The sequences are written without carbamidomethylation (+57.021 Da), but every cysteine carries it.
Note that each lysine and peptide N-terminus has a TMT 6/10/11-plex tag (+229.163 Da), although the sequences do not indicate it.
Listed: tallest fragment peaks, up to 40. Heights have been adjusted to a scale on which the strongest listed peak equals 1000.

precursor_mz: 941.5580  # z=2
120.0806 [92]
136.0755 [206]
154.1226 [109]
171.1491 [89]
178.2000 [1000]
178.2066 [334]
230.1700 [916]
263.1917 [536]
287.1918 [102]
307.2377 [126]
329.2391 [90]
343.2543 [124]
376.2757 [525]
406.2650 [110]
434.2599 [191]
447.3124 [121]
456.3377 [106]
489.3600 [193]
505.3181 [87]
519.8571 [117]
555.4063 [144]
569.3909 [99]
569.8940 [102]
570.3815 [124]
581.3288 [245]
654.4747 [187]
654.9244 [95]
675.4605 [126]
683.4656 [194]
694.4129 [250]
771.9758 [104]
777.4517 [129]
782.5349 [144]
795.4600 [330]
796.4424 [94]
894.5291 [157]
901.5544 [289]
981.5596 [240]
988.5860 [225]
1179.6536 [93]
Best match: GFFLTVSPESVLK [confident]
Monoisotopic mass: 1881.1017 Da
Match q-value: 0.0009
Observed mass: 1881.101 Da
Residues the ladder does not order: P8-E9, S10-V11
Peak annotations:
120.0806 [92] imm. F
136.0755 [206] unassigned
154.1226 [109] unassigned
171.1491 [89] unassigned
178.2000 [1000] unassigned
178.2066 [334] unassigned
230.1700 [916] whole tag
263.1917 [536] unassigned
287.1918 [102] b1
307.2377 [126] unassigned
329.2391 [90] unassigned
343.2543 [124] unassigned
376.2757 [525] y1
406.2650 [110] a2
434.2599 [191] b2
447.3124 [121] unassigned
456.3377 [106] unassigned
489.3600 [193] y2
505.3181 [87] unassigned
519.8571 [117] unassigned
555.4063 [144] unassigned
569.3909 [99] unassigned
569.8940 [102] unassigned
570.3815 [124] unassigned
581.3288 [245] b3
654.4747 [187] unassigned
654.9244 [95] unassigned
675.4605 [126] y4
683.4656 [194] unassigned
694.4129 [250] b4
771.9758 [104] unassigned
777.4517 [129] b5-H2O
782.5349 [144] unassigned
795.4600 [330] b5
796.4424 [94] unassigned
894.5291 [157] b6
901.5544 [289] y6
981.5596 [240] b7
988.5860 [225] y7
1179.6536 [93] unassigned

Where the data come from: Source organism: Mus musculus. Sample details: run type: fraction series; material: liver; genotype: Hlcs floxed; time: 24 h fasted; tmt mix: eGFP-injected control and iCre-injected Hlcs liver knockout; fraction: 24. The proteins had been digested by trypsin. The spectra come from Orbitrap Fusion Lumos, and fragmentation was by HCD.